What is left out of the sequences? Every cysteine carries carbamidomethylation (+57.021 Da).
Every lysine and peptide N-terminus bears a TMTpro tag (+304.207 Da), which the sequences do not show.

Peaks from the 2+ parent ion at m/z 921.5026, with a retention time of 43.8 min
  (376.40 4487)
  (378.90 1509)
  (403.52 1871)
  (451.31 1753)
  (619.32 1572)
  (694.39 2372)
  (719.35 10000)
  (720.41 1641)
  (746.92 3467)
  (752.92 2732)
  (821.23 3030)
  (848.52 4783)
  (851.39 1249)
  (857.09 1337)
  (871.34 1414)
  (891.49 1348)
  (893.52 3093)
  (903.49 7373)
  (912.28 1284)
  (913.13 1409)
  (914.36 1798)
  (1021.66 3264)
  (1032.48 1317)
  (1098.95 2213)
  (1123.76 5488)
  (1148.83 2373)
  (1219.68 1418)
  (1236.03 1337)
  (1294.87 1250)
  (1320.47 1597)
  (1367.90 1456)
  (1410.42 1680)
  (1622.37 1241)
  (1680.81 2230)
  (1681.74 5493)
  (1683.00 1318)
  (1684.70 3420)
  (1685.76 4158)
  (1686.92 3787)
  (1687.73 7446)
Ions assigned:
ion	m/z
y1 +K	451.31
y5	848.52
y8 +MGS	1123.76
y10 +ED	1367.90
b1 +A	376.40
b4 +VED	719.35
b9	1219.68
b10 +T	1320.47
precursor-H2O 2+	912.28
b4 iso1	720.41
Hits:
1. AVEDMGSPQTAK, probability 95%
Mods: only the fixed ones
Molecular formula: C66[13C]14H134N16[15N]4O26S
Error: +3.1 ppm
Taxon: Mus musculus
Order taken from the database: E3-D4, M5-S7, P8-Q9

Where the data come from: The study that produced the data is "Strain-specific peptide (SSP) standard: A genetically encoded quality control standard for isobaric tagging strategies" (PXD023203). The analysed material came from Mus musculus. Experimental condition: material: liver; mixed channels: liver from 8 mouse strains (129S1/SvImJ, A/J, C57BL/6J, CAST/EiJ, NOD/ShiLtJ, NZO/HlLtJ, PWK/PhJ, WSB/EiJ). Enzyme used for proteolysis: trypsin. MS/MS on Orbitrap Eclipse, fragmentation by CID. Fragment masses are of low resolution, good to about 0.5 m/z.